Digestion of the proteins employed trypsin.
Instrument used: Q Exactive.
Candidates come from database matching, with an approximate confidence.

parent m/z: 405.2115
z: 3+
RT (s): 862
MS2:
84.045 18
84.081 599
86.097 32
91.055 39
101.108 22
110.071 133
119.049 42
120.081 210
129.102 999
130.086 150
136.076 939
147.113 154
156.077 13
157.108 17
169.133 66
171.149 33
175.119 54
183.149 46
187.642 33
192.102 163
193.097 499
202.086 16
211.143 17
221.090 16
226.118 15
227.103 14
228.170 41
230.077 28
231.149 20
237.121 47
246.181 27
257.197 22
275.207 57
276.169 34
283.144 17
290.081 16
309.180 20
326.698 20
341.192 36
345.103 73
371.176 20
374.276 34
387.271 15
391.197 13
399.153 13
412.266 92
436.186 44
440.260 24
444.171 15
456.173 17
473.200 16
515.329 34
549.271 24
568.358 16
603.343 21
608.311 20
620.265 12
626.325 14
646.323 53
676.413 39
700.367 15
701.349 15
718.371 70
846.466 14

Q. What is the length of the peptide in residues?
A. Residue count: 10.

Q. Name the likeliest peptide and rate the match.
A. GYFKDNDVKK (99%)

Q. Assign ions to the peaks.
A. 147.11: y1; 275.21: y2; 374.28: y3; 187.64: y3++; 603.34: y5; 718.37: y6; 846.47: y7; 221.09: b2; 129.10: y1-H2O; 130.09: y1-NH3; 257.20: y2-H2O; 700.37: y6-H2O; 701.35: y6-NH3; 193.10: a2; 228.17: internal-VK; 230.08: internal-DN; 276.17: internal-FK; 345.10: internal-DND; 391.20: internal-FKD; 444.17: internal-DNDV; 473.20: internal-KDND; 84.08: imm. K-NH3; 101.11: imm. K; 120.08: imm. F; 136.08: imm. Y

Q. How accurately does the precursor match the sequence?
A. Taking 405.2119 as the calculated m/z, the error equals -1.0 ppm.

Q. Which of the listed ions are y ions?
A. y1, y2, y3, y5, y6 and y7.